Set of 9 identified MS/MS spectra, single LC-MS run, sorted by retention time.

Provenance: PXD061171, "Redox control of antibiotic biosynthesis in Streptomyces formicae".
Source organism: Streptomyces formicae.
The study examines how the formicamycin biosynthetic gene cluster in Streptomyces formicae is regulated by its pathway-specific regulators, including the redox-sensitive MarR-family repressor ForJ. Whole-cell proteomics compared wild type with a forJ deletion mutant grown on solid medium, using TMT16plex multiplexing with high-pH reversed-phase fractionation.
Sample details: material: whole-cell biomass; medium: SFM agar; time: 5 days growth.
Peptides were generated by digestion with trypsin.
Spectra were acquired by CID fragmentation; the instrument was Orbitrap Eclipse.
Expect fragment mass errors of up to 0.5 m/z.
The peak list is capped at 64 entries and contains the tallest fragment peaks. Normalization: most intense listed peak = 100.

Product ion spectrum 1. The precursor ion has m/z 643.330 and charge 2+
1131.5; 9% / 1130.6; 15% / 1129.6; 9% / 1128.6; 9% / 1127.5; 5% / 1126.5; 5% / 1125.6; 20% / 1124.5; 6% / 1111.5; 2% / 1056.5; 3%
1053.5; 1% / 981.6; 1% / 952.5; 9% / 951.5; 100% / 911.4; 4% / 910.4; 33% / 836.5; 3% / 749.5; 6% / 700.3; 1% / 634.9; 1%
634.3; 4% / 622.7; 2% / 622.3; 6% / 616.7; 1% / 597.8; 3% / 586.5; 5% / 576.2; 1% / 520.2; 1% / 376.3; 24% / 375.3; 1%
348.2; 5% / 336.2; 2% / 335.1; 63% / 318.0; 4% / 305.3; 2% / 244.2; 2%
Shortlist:
1. (tmtpro)-APLYSDC(cam)R | 0.99
Modified residues: a TMTpro tag on the N-terminus and carbamidomethylation on C7
Calculated mass: 1284.6457 Da
Source protein: Lipoprotein (KY5_0159c, A0A291Q0Z9)
Organism: Streptomyces formicae
Residues the ladder does not order: P2-L3
What each peak is:
ion	m/z
y2	335.1
y7	910.4
b1	376.3
b3	586.5
b4	749.5
b5	836.5
b6	951.5
b7	1111.5
y2-NH3	318.0
a1	348.2
parent-H2O++	634.3
y7 iso1	911.4
b6 iso1	952.5

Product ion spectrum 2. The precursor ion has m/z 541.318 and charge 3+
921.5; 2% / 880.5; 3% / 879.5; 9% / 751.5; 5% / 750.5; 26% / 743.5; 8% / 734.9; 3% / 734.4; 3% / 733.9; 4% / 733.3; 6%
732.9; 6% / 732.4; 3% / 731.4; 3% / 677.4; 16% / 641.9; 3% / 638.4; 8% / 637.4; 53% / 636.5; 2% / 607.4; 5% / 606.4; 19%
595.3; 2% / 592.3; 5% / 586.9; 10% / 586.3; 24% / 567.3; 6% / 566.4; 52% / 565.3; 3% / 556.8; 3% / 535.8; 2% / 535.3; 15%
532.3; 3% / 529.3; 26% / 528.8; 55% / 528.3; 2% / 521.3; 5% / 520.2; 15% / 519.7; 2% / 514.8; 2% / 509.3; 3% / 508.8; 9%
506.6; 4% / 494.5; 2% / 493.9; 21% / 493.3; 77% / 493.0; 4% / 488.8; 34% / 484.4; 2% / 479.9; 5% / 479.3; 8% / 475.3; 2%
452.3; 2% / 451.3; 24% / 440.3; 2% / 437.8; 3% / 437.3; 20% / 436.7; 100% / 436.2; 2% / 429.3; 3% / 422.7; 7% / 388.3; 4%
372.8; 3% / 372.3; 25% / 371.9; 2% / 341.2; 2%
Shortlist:
1. (tmtpro)-STIHELADK(tmtpro) | 0.99
Modified residues: a TMTpro tag on the N-terminus and a TMTpro tag on K9
Calculated mass: 1620.9332 Da
Source protein: Putative membrane protein (KY5_2011c, A0A291Q5N9)
Organism: Streptomyces formicae
Residues the ladder does not order: S1-T2
What each peak is:
ion	m/z
y1	451.3
y2	566.4
y3	637.4
y4	750.5
y5	879.5
y5++	440.3
y6++	508.8
y7++	565.3
b3	606.4
b4	743.5
b4++	372.3
b5++	436.7
b7++	528.8
b8++	586.3
b2 or b6++	493.3
parent-H2O+++	535.3
y1 iso1	452.3
y2 iso1	567.3
b3 iso1	607.4
y3 iso1	638.4
y4 iso1	751.5
y5 iso1	880.5

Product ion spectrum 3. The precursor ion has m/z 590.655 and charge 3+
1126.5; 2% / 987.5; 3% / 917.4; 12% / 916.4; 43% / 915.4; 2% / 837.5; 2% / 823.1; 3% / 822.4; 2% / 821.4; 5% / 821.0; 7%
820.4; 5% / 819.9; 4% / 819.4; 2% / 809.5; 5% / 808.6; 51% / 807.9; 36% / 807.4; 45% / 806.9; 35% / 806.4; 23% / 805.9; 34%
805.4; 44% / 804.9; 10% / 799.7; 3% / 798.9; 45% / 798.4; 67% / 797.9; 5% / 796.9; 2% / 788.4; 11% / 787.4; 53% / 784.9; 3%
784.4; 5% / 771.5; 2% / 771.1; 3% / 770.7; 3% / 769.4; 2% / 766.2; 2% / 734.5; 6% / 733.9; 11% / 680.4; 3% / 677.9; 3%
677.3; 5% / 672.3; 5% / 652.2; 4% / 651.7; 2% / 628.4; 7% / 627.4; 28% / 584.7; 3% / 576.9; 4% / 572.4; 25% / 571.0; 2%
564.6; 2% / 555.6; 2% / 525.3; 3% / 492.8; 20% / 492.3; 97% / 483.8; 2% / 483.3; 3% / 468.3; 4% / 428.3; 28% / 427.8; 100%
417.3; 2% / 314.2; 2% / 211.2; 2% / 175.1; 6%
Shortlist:
1. (tmtpro)-YGFDEARPILER | 0.99
Modified residues: a TMTpro tag on the N-terminus
Calculated mass: 1768.9433 Da
Source protein: Chorismate synthase (aroC, A0A291Q388)
Organism: Streptomyces formicae
Residues the ladder does not order: P8-I9
What each peak is:
ion	m/z
y1	175.1
y3	417.3
y5	627.4
y7++	427.8
y8++	492.3
b1	468.3
b2	525.3
b3	672.3
b4	787.4
b5	916.4
b6	987.5
b7++	572.4
b9++	677.3
b10++	733.9
b11++	798.4
y7-NH3	837.5
y5 iso1	628.4
b4 iso1	788.4
b5 iso1	917.4

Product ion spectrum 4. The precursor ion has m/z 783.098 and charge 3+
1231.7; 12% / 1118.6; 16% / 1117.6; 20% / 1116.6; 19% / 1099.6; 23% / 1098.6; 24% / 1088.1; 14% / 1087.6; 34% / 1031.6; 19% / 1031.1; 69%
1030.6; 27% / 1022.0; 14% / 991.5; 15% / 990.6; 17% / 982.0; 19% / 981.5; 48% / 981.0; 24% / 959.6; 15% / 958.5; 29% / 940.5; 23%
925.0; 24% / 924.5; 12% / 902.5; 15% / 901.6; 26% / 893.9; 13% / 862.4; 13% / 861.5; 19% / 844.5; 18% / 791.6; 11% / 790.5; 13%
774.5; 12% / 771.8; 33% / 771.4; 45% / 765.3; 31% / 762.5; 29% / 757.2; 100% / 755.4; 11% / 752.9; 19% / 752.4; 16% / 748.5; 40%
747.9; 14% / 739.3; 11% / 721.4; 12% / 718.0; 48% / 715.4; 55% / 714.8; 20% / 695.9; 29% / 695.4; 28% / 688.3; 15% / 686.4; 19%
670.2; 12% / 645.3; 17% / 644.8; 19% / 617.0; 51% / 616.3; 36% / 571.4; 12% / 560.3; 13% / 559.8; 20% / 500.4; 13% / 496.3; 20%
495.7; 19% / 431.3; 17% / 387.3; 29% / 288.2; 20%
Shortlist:
1. (tmtpro)-VTADVAEQLGTGGGTDALVLR | 0.99
Modified residues: a TMTpro tag on the N-terminus
Calculated mass: 2346.2715 Da
Source protein: DNA 3'-5' helicase (KY5_5947c, A0A291QHP7)
Organism: Streptomyces formicae
Residues the ladder does not order: V1-V5, Q8-L9, G14-T15
What each peak is:
ion	m/z
y2	288.2
y3	387.3
y4	500.4
y5	571.4
y6	686.4
y8	844.5
y9	901.6
y10	958.5
y12	1116.6
b5	790.5
b6	861.5
b7	990.6
b9	1231.7
b10++	644.8
b11++	695.4
b13++	752.4
b17++	924.5
b18++	981.0
b19++	1030.6
b20++	1087.6
b6 iso1	862.4
y9 iso1	902.5
y10 iso1	959.6

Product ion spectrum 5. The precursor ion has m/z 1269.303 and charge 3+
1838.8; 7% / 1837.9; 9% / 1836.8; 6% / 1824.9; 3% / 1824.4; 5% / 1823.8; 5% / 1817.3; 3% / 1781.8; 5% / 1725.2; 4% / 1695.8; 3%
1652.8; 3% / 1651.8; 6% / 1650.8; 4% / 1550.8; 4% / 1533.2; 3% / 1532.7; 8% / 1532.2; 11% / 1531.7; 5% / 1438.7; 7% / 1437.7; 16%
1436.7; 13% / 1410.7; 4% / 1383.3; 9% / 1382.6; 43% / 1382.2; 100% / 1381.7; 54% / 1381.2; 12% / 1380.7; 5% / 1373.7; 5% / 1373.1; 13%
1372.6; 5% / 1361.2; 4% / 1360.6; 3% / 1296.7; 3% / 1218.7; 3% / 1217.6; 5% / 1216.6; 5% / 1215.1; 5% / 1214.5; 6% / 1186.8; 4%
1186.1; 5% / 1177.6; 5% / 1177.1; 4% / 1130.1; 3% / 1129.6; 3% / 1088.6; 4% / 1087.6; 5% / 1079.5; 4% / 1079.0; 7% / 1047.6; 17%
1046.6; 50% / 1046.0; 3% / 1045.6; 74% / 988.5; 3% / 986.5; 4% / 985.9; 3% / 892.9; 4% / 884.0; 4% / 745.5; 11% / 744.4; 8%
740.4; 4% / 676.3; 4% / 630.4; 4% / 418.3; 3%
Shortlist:
1. (tmtpro)-LVIDANDPHAQASFWGETLGYEVEDNSALIAR | 0.90
Modified residues: a TMTpro tag on the N-terminus
Calculated mass: 3804.8920 Da
Source protein: Glyoxalase-like domain-containing protein (KY5_4735c, A0A291QE69)
Organism: Streptomyces formicae
Residues the ladder does not order: V2-D4, A5-D7, P8-W15, G16-E17, T18-L19, G20-Y21, E24-D25, N26-R32
What each peak is:
ion	m/z
y7	744.4
y9	988.5
y10	1087.6
y11	1216.6
y13	1436.7
y15	1650.8
y17	1836.8
y25++	1381.2
b1	418.3
b4	745.5
b7	1045.6
b25++	1532.2
y25-NH3++	1373.1
y10 iso1	1088.6

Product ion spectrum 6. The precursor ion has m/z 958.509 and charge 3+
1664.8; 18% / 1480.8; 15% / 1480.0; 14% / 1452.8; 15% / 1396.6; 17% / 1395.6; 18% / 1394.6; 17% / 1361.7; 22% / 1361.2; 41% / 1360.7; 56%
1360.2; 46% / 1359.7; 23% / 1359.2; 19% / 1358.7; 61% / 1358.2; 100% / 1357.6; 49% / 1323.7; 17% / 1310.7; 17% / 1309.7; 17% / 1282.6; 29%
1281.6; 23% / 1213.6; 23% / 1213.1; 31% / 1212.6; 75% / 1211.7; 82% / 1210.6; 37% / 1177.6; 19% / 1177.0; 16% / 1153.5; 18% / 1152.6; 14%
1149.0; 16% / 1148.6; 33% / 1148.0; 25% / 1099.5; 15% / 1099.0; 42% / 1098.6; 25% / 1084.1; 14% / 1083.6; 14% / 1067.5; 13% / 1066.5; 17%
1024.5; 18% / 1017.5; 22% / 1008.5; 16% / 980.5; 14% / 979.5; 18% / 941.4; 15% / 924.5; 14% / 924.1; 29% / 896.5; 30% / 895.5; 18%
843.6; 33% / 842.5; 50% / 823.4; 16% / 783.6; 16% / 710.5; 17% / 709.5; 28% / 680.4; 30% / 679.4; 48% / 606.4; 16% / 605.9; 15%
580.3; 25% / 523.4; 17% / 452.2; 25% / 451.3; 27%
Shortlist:
1. (tmtpro)-FAWWGAEEIGLVGSSHYVEK(tmtpro) | 0.99
Modified residues: a TMTpro tag on the N-terminus and a TMTpro tag on K20
Calculated mass: 2872.5045 Da
Source protein: Aminopeptidase Y (Arg, Lys, Leu preference) (KY5_4733c, A0A291QDH2)
Organism: Streptomyces formicae
Residues the ladder does not order: W4-E7, G10-L11
What each peak is:
ion	m/z
y1	451.3
y2	580.3
y3	679.4
y4	842.5
y5	979.5
y6	1066.5
y7	1153.5
y8	1210.6
y8++	605.9
y9	1309.7
y19++	1211.7
b2	523.4
b3	709.5
b7	1152.6
b8	1281.6
b9	1394.6
b18++	1148.0
b12-H2O++	823.4
b4 or b14-H2O++	895.5
b3 iso1	710.5
y4 iso1	843.6
y5 iso1	980.5
y6 iso1	1067.5
y9 iso1	1310.7
b9 iso1	1395.6

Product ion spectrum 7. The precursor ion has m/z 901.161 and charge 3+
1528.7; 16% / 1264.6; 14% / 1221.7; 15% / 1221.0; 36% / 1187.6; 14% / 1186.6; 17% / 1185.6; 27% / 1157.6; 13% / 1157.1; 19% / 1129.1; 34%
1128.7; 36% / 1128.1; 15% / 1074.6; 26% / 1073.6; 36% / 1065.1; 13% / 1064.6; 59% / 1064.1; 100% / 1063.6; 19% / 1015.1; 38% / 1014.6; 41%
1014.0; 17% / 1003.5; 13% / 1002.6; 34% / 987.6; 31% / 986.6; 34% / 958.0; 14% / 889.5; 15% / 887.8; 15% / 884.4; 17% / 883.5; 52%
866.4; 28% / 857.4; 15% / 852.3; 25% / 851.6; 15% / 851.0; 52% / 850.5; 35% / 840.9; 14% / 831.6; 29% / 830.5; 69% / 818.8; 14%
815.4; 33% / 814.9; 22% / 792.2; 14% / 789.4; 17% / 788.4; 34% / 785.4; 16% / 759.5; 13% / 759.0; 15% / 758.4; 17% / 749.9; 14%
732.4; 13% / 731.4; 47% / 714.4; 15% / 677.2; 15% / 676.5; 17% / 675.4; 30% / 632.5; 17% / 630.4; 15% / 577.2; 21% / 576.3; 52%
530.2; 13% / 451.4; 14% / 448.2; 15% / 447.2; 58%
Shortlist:
1. (tmtpro)-DVLVVGVGNTGAEIAVDLVEGGASR | 0.99
Modified residues: a TMTpro tag on the N-terminus
Calculated mass: 2700.4619 Da
Source protein: Putative monooxygenase (KY5_3534, A0A291QA95)
Organism: Streptomyces formicae
Residues the ladder does not order: D1-L3, G6-V7, G8-N9, T10-E13, V16-D17, G21-A23, S24-R25
What each peak is:
ion	m/z
y5	447.2
y6	576.3
y7	675.4
y8	788.4
y10	1002.6
y11	1073.6
b3	632.5
b4	731.4
b5	830.5
b7	986.6
b9	1157.6
b13++	758.4
b14++	815.4
b15++	851.0
b17++	958.0
b18++	1014.0
b19++	1064.1
b20++	1128.1
b23++	1221.0
y5 iso1	448.2
y6 iso1	577.2
y7 iso1	676.5
b4 iso1	732.4
y8 iso1	789.4
b5 iso1	831.6
y10 iso1	1003.5
y11 iso1	1074.6

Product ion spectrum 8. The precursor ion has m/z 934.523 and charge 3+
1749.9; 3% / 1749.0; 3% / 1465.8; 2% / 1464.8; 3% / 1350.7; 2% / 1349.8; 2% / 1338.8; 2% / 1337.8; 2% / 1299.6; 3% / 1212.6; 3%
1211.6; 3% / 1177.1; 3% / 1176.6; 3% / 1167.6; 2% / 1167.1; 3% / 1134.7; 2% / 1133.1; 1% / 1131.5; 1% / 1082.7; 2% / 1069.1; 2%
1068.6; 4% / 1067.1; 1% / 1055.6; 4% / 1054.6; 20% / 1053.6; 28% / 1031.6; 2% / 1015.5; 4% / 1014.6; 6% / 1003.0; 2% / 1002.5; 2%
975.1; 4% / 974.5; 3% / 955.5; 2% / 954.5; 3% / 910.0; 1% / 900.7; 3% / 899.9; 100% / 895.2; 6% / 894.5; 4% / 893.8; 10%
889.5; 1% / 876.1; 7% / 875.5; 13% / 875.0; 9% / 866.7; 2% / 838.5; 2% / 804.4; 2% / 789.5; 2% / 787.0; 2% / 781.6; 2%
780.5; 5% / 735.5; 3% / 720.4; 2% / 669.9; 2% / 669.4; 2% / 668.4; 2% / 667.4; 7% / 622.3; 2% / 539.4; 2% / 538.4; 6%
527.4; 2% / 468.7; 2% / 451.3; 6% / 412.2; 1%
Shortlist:
1. (tmtpro)-TGASVSFVPAQDPIISFLESK(tmtpro) | 0.99
Modified residues: a TMTpro tag on the N-terminus and a TMTpro tag on K21
Calculated mass: 2800.5508 Da
Source protein: Alpha-glucosides-binding periplasmic protein AglE (KY5_3136, A0A291Q9P4)
Organism: Streptomyces formicae
Residues the ladder does not order: T1-V5, S6-F7, P9-Q11, P13-I15, S16-F17
What each peak is:
ion	m/z
y1	451.3
y2	538.4
y3	667.4
y4	780.5
y6	1014.6
y13	1749.0
y13++	875.5
b5	720.4
b7	954.5
b8	1053.6
b11	1349.8
b12	1464.8
b15++	894.5
b18++	1068.6
b6-H2O	789.5
b20-H2O++	1167.1
y2 iso1	539.4
y3 iso1	668.4
b7 iso1	955.5
y6 iso1	1015.5
b8 iso1	1054.6
b11 iso1	1350.7
b12 iso1	1465.8
y13 iso1	1749.9

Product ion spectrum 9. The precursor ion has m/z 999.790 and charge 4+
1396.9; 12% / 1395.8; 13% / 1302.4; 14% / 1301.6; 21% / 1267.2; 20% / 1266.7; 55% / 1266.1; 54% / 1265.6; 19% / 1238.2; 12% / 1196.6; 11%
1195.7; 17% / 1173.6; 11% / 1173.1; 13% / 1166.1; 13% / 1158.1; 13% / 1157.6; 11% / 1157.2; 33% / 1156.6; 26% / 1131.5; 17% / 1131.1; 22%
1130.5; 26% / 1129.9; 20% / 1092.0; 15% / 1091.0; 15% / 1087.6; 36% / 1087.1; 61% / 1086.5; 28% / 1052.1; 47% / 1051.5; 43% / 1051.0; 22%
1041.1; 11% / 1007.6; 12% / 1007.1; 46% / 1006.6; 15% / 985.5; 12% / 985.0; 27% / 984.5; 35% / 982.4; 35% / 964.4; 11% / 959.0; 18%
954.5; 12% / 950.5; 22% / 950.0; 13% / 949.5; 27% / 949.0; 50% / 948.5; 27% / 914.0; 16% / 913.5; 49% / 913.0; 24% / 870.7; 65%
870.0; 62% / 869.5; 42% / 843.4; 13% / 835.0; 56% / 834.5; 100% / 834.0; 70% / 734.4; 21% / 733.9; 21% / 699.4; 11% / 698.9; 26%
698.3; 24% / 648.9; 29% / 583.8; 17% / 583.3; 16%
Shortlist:
1. (tmtpro)-EGSYVITELVAGEYTLAASAPAFRPAALPVSVQASR | 0.90
Modified residues: a TMTpro tag on the N-terminus
Calculated mass: 3995.1329 Da
Source protein: alpha-amylase (KY5_6796, A0A291QK14)
Organism: Streptomyces formicae
Residues the ladder does not order: E1-V10, G12-E13, P21-R24, P25-L28, P29-R36
What each peak is:
ion	m/z
y8	843.4
y12	1195.7
y16++	834.0
y17++	869.5
y18++	913.0
y19++	949.0
y20++	984.5
y21++	1041.1
y22++	1091.0
y23++	1173.1
y25++	1266.1
y26++	1301.6
b10	1395.8
b18++	1087.1
y12 iso1	1196.6
b10 iso1	1396.9